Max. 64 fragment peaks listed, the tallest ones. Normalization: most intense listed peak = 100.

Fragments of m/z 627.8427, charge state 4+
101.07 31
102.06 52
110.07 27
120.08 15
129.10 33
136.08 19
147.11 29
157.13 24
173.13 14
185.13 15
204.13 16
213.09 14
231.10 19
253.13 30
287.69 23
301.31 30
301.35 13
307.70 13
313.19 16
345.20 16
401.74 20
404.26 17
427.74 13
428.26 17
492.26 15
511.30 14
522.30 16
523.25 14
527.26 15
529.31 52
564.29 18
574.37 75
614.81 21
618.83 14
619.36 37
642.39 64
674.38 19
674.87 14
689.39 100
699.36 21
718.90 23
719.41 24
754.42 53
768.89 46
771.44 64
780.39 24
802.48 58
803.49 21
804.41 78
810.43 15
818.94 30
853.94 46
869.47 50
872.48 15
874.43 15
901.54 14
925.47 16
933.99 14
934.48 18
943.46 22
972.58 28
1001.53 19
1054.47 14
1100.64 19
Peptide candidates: {"SRLATLETEAAQHQAVIDGLTRK": 0.99}
Precursor mass error: -1.6 ppm; Bonds covered: 16 of 22; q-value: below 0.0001; Order taken from the database: S1-A4, A11-Q12, G19-L20, T21-R22
Peak labels:
147.11  y1+
404.26  y3+
574.37  y5+
287.69  y5++
689.39  y6+
345.20  y6++
802.48  y7+
401.74  y7++
901.54  y8+
972.58  y9+
1100.64  y10+
619.36  y11++
718.90  y13++
754.42  y14++
818.94  y15++
869.47  y16++
933.99  y17++
428.26  b4+
529.31  b5+
642.39  b6+
771.44  b7+
872.48  b8+
1001.53  b9+
768.89  b14++
804.41  b15++
853.94  b16++
129.10  y1-H2O+
674.38  y12-H2O++
674.87  y12-NH3++
810.43  y15-NH3++
925.47  y17-NH3++
511.30  b5-H2O+
313.19  b6-NH3++
427.74  b8-H2O++
492.26  b9-H2O++
157.13  internal LA-CO
185.13  internal LA
213.09  internal ET-H2O
231.10  internal ET
101.07  Q immonium
102.06  E immonium
110.07  H immonium
719.41  y13++ isotope

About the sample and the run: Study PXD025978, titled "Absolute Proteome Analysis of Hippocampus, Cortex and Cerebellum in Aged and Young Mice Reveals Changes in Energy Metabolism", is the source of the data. The sample derives from Mus musculus. Sample conditions: strain: C57BL/10J; extract: SDS lysate, MED FASP LysC and trypsin digest. Proteolysis was carried out with trypsin. Mass spectrometer Q Exactive HF, fragmentation HCD.